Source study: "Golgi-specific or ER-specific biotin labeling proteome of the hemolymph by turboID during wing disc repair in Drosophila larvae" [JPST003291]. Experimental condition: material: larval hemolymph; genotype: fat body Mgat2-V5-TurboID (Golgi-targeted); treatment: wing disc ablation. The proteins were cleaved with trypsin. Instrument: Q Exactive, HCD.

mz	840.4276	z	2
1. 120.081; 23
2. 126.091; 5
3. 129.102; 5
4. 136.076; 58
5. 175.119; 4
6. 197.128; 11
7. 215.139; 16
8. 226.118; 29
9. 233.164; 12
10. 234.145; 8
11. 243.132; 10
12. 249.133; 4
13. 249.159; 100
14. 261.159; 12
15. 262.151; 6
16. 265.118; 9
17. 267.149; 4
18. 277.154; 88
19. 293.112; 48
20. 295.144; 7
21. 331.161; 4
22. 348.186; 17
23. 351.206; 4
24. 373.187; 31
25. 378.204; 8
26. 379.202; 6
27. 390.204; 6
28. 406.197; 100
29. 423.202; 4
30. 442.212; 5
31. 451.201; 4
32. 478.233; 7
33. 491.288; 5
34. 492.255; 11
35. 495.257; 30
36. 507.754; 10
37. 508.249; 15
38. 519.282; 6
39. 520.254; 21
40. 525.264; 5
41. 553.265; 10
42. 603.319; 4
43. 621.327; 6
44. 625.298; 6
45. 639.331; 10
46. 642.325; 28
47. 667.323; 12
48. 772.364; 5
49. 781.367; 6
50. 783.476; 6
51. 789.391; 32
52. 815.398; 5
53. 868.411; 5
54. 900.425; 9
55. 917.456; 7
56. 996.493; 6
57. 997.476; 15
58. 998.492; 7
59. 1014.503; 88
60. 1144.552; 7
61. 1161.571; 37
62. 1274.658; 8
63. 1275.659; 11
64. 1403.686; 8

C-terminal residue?
Residue: lysine (K).

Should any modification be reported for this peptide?
Nope.

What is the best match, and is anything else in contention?
1. IYEIFPQFFFNSK	99%

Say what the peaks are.
b3 406.197 | a2 249.159 | y8 1014.503 | b2 277.154 | imm. Y 136.076 | internal-YE 293.112 | y9 1161.571 | y6 789.391 | internal-FPQ 373.187 | y4 495.257 | internal-PQ 226.118 | y5 642.325 | imm. F 120.081 | internal-FPQF 520.254 | y3 348.186 | internal-EI-CO 215.139 | y8-NH3 997.476 | internal-PQFFF 667.323 | internal-IF-CO 233.164 | internal-IF 261.159 | y10 13C 1275.659 | y8++ 507.754 | internal-EI 243.132 | internal-YEIF 553.265 | y7-NH3 900.425 | internal-YE-CO 265.118 | y11 1403.686 | y10 1274.658 | a3 378.204 | y2 234.145 | y9-NH3 1144.552 | y4-NH3 478.233 | internal-FF 295.144 | y7 917.456 | y5-NH3 625.298 | internal-EIF 390.204 | y8-H2O 996.493 | internal-PQFFFN 781.367 | b4 519.282 | internal-FFF 442.212 | y6-NH3 772.364 | y1-H2O 129.102 | a4 491.288 | internal-FF-CO 267.149 | y3-NH3 331.161 | internal-QFF 423.202

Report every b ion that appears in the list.
b2, b3 and b4.

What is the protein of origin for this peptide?
Larval serum protein 1 beta chain (Lsp1beta, P11996), residues 160 to 172.